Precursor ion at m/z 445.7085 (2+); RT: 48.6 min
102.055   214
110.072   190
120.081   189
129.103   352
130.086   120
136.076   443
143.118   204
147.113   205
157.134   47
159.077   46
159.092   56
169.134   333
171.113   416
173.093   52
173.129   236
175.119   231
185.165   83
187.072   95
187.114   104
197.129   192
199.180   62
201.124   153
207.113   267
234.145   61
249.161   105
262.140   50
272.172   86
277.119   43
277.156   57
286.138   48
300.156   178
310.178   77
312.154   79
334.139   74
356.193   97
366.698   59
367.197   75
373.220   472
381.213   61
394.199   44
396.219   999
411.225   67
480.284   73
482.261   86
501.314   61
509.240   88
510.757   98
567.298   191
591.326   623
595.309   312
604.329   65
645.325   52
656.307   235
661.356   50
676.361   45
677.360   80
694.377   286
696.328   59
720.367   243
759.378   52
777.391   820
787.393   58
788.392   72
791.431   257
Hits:
1) AYFSGMSK (probable, 90%)
Explained intensity: 18%
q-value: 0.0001
Species: Mus musculus
Order not fixed by the main ion series: A1-Y2, S4-M6
Fragment ions: Imm-F (120.081), y1-H2O (129.103), y1-NH3 (130.086), Imm-Y (136.076), y1 (147.113), a2 (207.113), y2 (234.145), y5 (509.240), y6 (656.307)
Further peaks fit a co-eluting peptide: VPVDVAYK, 2+, precursor 445.76. Ions: b2 (197.129), y2 (310.178), y3 (381.213), b4 (411.225), y4 (480.284), y5 (595.309), y6 (694.377), y7 (791.431)

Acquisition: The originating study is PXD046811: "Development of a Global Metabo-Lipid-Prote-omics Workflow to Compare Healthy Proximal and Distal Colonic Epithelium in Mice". The sample was obtained from Mus musculus. The sample: genotype: wild type; health: healthy. Proteolysis: trypsin. Acquisition: HCD on Q Exactive HF-X.